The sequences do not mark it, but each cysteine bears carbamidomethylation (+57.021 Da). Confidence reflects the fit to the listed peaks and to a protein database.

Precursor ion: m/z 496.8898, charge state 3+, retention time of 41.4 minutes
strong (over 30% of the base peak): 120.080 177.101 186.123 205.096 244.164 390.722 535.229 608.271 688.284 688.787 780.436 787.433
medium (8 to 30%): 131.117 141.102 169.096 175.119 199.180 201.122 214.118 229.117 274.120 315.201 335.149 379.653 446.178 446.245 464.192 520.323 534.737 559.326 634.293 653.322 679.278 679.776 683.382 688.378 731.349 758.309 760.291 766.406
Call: ICFSVEPVAECR with a sodium ion in place of a proton (+21.982 Da) (unlocalised), good
Measured neutral mass: 1487.648 Da
Fragment annotation: Imm-F at 120.080, y1 at 175.119, b2 at 274.120, y2 at 335.149, y3-H2O at 446.178, y3 at 464.192, y9^2+ at 534.737, y4 at 535.229, y10^2+ at 608.271, y5 at 634.293, y11-H2O^2+ at 679.278, y11-NH3^2+ at 679.776, y11^2+ at 688.284, y11^2+ 13C at 688.787, y6 at 731.349, b6 at 758.309

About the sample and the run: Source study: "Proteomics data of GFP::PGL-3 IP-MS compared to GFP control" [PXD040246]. The sample was taken from Caenorhabditis elegans. Sample details: material: embryos; treatment: heat stress (26 °C); extract: GFP-Trap immunoprecipitation. Digestion of the proteins employed trypsin. How were the spectra acquired? On Orbitrap Exploris 480, using HCD.